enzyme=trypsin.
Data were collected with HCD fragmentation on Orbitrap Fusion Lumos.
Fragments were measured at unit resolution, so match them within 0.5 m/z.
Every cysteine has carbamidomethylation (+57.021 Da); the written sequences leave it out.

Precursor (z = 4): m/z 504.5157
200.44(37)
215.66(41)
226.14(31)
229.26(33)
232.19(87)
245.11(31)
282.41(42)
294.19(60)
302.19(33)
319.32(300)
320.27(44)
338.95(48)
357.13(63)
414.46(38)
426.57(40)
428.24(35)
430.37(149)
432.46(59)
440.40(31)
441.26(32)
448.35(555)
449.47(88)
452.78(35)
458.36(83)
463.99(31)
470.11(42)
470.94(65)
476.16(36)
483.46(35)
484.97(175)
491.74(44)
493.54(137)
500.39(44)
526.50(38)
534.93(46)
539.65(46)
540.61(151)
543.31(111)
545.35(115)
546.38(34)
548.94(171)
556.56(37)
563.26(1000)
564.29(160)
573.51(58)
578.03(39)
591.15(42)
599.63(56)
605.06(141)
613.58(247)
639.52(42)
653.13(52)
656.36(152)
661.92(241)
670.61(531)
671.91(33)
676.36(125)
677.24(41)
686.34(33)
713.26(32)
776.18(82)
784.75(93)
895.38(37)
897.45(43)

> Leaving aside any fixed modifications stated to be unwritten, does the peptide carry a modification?
Modifications to report: none.

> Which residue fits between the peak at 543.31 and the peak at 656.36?
The difference is 113.05, which corresponds to leucine or isoleucine (L/I), residue mass 113.08.

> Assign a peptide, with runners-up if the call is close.
KVEGELKIAQENIDESGR [99%]

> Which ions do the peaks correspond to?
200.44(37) ?
215.66(41) ?
226.14(31) ?
229.26(33) ?
232.19(87) y2
245.11(31) ?
282.41(42) ?
294.19(60) ?
302.19(33) y3-NH3
319.32(300) y3
320.27(44) ?
338.95(48) ?
357.13(63) ?
414.46(38) ?
426.57(40) ?
428.24(35) ?
430.37(149) ?
432.46(59) ?
440.40(31) ?
441.26(32) ?
448.35(555) y4
449.47(88) ?
452.78(35) ?
458.36(83) ?
463.99(31) ?
470.11(42) ?
470.94(65) ?
476.16(36) ?
483.46(35) ?
484.97(175) b9++
491.74(44) ?
493.54(137) ?
500.39(44) ?
526.50(38) ?
534.93(46) ?
539.65(46) ?
540.61(151) ?
543.31(111) b5
545.35(115) y5-H2O
546.38(34) y5-H2O 13C
548.94(171) b10++
556.56(37) ?
563.26(1000) y5
564.29(160) y5 13C
573.51(58) ?
578.03(39) ?
591.15(42) ?
599.63(56) ?
605.06(141) ?
613.58(247) b11++
639.52(42) ?
653.13(52) ?
656.36(152) b6
661.92(241) ?
670.61(531) b12++
671.91(33) ?
676.36(125) y6
677.24(41) y6 13C
686.34(33) ?
713.26(32) ?
776.18(82) ?
784.75(93) b14++
895.38(37) ?
897.45(43) ?

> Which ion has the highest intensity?
Peak m/z 563.26 -> y5: the last 5 residues (DESGR), charge 1+.